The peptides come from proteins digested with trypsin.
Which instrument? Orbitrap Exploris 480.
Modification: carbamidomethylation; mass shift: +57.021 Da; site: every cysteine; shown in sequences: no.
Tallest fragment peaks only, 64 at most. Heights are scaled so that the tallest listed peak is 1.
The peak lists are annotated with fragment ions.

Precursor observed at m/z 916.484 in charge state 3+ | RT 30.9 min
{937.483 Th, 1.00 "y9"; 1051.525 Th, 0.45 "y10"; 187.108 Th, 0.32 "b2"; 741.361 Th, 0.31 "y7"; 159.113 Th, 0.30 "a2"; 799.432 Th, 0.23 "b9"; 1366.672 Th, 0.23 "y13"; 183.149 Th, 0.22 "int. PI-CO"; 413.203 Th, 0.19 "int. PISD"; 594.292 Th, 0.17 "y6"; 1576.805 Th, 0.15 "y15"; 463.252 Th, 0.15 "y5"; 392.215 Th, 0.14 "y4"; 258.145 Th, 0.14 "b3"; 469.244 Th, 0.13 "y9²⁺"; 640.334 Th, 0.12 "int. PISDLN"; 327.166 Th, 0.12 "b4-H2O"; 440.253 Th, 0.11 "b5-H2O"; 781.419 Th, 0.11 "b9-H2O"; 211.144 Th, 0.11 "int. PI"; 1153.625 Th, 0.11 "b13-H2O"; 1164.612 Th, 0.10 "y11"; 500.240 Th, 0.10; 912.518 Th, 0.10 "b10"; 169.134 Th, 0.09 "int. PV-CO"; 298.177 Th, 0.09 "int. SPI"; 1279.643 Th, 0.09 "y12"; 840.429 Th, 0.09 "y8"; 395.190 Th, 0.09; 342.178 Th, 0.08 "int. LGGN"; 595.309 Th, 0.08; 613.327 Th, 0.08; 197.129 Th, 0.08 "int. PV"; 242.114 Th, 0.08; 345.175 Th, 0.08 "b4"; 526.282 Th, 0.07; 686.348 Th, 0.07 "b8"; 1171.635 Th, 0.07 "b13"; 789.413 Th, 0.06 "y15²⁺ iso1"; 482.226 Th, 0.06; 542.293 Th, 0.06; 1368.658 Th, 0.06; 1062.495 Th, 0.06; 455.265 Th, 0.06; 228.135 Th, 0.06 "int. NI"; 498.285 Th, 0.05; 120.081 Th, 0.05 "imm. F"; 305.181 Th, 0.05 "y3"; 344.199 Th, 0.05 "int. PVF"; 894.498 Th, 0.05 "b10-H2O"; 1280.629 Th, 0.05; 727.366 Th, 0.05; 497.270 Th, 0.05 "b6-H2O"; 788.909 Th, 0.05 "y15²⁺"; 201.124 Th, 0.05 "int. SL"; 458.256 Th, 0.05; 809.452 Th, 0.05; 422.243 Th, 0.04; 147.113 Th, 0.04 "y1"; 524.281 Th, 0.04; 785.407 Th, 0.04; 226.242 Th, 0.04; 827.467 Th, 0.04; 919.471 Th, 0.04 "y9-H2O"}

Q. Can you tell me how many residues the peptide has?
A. It has 28 residues.

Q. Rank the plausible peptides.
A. SVASLGGNIITASPISDLNPVFMASGTK
Confidence: 99%

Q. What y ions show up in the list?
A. y1, y3, y4, y5, y6, y7, y8, y9, y10, y11, y12, y13 and y15.